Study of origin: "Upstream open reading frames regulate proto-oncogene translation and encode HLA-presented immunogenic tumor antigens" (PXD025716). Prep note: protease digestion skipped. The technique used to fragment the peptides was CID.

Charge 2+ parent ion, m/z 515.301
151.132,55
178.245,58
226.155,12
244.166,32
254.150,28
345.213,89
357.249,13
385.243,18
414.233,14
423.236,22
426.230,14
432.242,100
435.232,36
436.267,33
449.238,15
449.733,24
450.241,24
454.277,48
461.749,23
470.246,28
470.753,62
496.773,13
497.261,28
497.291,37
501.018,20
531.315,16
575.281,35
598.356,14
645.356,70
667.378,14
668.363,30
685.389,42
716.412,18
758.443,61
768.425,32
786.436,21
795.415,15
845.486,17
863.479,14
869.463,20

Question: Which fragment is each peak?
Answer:
| m/z | ion |
|---|---|
| 226.155 | y2-H2O |
| 244.166 | y2 |
| 254.150 | b3-H2O |
| 345.213 | y3 |
| 357.249 | a4 |
| 385.243 | b4 |
| 414.233 | y4-H2O |
| 432.242 | y4 |
| 436.267 | y8(2+) |
| 531.315 | y5 |
| 598.356 | b6 |
| 645.356 | y6 |
| 667.378 | b7-H2O |
| 668.363 | b7-NH3 |
| 685.389 | b7 |
| 758.443 | y7 |
| 768.425 | b8-H2O |
| 786.436 | b8 |

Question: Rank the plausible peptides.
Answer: ASLLNVSTPK
Est. probability: 0.99

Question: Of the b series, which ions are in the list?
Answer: b4, b6, b7 and b8.

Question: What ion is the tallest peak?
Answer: m/z 432.242: y4, the last 4 residues (STPK), charge 1+.